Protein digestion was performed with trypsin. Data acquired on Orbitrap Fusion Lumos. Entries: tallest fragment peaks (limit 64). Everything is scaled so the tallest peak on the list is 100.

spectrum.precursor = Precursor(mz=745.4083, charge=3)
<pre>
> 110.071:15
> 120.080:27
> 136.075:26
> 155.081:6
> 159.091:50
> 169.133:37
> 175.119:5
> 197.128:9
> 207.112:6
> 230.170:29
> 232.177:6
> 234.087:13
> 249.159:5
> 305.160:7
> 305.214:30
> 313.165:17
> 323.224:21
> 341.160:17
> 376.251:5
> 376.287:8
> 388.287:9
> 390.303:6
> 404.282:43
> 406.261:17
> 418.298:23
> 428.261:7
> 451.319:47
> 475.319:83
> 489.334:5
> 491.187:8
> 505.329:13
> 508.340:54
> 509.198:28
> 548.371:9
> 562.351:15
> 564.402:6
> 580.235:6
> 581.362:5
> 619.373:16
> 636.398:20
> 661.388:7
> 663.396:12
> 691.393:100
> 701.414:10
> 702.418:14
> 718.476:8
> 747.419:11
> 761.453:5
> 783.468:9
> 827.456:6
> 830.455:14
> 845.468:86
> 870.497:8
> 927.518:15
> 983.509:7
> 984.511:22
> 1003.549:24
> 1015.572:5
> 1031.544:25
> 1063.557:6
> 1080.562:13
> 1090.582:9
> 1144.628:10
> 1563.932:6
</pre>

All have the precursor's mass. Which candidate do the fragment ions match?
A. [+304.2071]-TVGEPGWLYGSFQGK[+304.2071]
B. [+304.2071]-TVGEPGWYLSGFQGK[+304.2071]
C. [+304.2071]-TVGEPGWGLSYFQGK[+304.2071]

A, sequence [+304.2071]-TVGEPGWLYGSFQGK[+304.2071]. Matched fragment ions of the b and y series: 14 for A, 11 for B and 10 for C.

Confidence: very high
Fragment annotation:
| m/z | ion |
|---|---|
| 120.08 | imm. F |
| 136.08 | imm. Y |
| 155.08 | PG internal |
| 159.09 | imm. W |
| 305.21 | intact tag |
| 341.16 | PGW internal |
| 406.26 | b1 |
| 451.32 | y1 |
| 505.33 | b2 |
| 508.34 | y2 |
| 562.35 | b3 |
| 619.37 | y3-17 |
| 636.40 | y3 |
| 663.40 | a4 |
| 691.39 | b4 |
| 783.47 | y4 |
| 827.46 | b6-18 |
| 845.47 | b6 |
| 870.50 | y5 |
| 927.52 | y6 |
| 1003.55 | a7 |
| 1031.54 | b7 |
| 1090.58 | y7 |
| 1144.63 | b8 |